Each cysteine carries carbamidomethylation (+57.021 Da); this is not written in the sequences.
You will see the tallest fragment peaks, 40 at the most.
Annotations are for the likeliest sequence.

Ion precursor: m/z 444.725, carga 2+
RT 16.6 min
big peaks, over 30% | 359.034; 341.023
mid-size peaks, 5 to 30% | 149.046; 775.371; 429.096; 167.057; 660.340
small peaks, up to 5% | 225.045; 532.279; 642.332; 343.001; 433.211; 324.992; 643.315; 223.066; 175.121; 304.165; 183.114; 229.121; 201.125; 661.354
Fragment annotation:
175.121,y1 +R
304.165,y2 +E
433.211,y3 +E
532.279,y4 +V
660.340,y5 +Q
775.371,y6 +D
229.121,b2 +LD
642.332,y5-18
643.315,y5-17
201.125,a2
Likeliest peptide: LDQVEER
Reliability: almost certain, 99%
Modified residues: none; Elemental formula: C36H61N11O15; Calculated mass: 887.4349 Da; Explained intensity: 17%; Bond coverage: 6 of 6; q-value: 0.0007; Neutral mass: 887.435 Da

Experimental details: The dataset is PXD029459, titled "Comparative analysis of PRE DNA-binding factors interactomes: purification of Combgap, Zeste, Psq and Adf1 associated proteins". Species sampled: Drosophila melanogaster. Recorded for this sample: strain: S2 cells; material: nuclear extract; extract: immunoprecipitation eluate. Digested with trypsin. The peptides were measured on Orbitrap Fusion Lumos.